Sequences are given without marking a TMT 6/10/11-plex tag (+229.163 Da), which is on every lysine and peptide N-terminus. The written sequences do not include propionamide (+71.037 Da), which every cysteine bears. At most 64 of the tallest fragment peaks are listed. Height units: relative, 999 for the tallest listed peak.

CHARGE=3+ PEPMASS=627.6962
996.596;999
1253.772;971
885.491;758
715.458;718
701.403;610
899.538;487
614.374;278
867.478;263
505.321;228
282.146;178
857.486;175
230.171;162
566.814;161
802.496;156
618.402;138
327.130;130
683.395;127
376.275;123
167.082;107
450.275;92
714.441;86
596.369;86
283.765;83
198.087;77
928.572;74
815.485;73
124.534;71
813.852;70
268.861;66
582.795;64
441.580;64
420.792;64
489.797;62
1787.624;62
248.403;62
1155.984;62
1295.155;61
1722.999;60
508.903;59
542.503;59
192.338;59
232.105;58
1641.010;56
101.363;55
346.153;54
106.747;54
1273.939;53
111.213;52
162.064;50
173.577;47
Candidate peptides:
* SPSLSPSPPSPIEK, probability 0.99
PTMs: only the fixed ones
Formula: C79[13C]8H143N17[15N]2O26
Precursor mass error: +0.4 ppm
Bond coverage: 9 of 13
Protein: Microtubule-associated protein 1B (Map1b, P14873)
Neutral mass: 1880.067 Da
Peak assignments:
  230.171 tag ion
  282.146 int(PSP)
  376.275 y1
  450.275 y6(2+)
  489.797 y7-H2O(2+)
  505.321 y2
  596.369 b4-H2O
  614.374 b4
  618.402 y3
  683.395 b5-H2O
  701.403 b5
  715.458 y4
  802.496 y5
  867.478 b7-H2O
  885.491 b7
  899.538 y6
  996.596 y7

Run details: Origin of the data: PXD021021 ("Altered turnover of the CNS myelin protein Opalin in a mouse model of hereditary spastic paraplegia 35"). Sample from Mus musculus. Conditions of this sample: material: brain myelin; mixed conditions: wild type and FA2H knockout at 6, 13 and 17 months. Cleaved with trypsin. The measurements were made on LTQ Orbitrap Velos. The software merged each recognised isotope cluster into one peak at charge 1.